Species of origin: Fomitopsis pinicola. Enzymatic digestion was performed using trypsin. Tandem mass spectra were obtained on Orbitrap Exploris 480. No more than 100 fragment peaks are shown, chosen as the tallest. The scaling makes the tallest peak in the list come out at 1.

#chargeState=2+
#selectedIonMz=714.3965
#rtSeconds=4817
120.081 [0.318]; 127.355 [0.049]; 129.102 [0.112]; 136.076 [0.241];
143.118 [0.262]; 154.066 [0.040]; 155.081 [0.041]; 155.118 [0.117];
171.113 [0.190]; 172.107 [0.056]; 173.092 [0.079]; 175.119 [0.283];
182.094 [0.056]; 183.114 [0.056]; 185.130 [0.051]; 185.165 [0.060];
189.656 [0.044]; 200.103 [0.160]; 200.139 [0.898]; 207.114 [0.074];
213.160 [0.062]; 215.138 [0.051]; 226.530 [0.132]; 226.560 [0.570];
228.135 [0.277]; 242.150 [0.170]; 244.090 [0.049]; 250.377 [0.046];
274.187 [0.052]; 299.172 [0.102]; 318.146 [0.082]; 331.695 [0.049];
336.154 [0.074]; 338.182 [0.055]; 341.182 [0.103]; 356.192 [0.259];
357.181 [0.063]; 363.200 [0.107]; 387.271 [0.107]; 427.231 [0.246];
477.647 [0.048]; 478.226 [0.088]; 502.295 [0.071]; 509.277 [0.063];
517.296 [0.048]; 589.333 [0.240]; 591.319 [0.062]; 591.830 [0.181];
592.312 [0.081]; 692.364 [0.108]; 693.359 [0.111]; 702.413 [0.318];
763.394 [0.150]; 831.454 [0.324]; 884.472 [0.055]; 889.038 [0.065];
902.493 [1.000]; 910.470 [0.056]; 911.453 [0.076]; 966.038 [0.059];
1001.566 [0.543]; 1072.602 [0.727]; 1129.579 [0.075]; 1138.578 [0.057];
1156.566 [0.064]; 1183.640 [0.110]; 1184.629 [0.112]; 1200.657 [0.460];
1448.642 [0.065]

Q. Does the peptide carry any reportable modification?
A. Modifications to report: none.

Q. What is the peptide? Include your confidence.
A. NIQAVAELSDLVR, probability 0.99

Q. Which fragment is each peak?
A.
ion	m/z
y1	175.12
y2	274.19
y3	387.27
y4	502.30
y5	589.33
y6	702.41
y7	831.45
y8	902.49
y9	1001.57
y10	1072.60
y11	1200.66
b2	228.14
b3	356.19
b4	427.23
y8-H2O	884.47
y11-NH3	1183.64
y11-H2O^2+	591.83
y11-NH3^2+	592.31
b3-H2O	338.18
b5-NH3	509.28
a2	200.14
internal QA-CO	172.11
internal LV-CO	185.17
internal QA	200.10
internal LV	213.16
internal QAV	299.17
Probable co-eluting peptide: AVAYTAIYEGTSFATLDSTR/3 at m/z 713.02, with b2 171.11, b3 242.15, y3 363.20, y4 478.23, y7 763.39